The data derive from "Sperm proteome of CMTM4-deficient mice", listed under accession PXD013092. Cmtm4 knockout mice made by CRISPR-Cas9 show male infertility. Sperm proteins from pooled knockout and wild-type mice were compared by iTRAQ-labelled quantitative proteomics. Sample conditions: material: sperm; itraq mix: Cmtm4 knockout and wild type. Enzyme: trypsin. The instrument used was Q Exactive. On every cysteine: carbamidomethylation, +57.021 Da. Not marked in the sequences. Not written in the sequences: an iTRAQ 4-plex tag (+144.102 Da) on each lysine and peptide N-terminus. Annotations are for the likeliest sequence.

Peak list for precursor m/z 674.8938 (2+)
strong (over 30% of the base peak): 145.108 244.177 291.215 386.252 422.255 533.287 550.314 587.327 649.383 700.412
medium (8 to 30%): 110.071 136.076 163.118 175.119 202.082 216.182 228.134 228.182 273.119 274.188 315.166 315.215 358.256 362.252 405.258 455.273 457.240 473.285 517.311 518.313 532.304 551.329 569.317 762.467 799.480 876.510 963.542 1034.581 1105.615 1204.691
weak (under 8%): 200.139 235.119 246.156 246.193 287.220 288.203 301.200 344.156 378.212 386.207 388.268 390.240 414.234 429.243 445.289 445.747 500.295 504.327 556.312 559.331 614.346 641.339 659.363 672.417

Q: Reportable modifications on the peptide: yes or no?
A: None to report.

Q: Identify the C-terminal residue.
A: Residue: lysine (K).

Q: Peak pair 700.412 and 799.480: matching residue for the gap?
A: For a gap of 99.068, the match is valine (V), with residue mass 99.068.

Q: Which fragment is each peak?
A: y1+ at 291.22 | y2+ at 422.26 | y3+ at 550.31 | y4+ at 649.38 | y5+ at 762.47 | y6+ at 876.51 | y7+ at 963.54 | y8+ at 1034.58 | y9+ at 1105.62 | b1+ at 244.18 | b2+ at 315.22 | b3+ at 386.25 | b4+ at 473.29 | b5+ at 587.33 | b6+ at 700.41 | b7+ at 799.48 | y1-NH3+ at 274.19 | y3-H2O+ at 532.30 | y3-NH3+ at 533.29 | b4-H2O+ at 455.27 | b5-H2O+ at 569.32 | a1+ at 216.18 | a2+ at 287.22 | a3+ at 358.26 | a4+ at 445.29 | a5+ at 559.33 | a6+ at 672.42 | int(NI-CO) at 200.14 | int(SN) at 202.08 | int(NI) at 228.13 | int(ASN) at 273.12 | int(SNI) at 315.17 | int(AASN) at 344.16 | int(SNIV) at 414.23 | whole tag at 145.11

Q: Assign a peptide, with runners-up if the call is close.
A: VAASNIVQMK
P(correct): 0.99
Alternative assignments: none in contention

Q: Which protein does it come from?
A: Proteasome subunit beta type-2 (Psmb2, Q9R1P3), residues 20 to 29.

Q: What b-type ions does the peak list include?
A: b1, b2, b3, b4, b5, b6 and b7.

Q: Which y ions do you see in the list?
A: y1, y2, y3, y4, y5, y6, y7, y8 and y9.

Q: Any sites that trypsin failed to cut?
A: None present.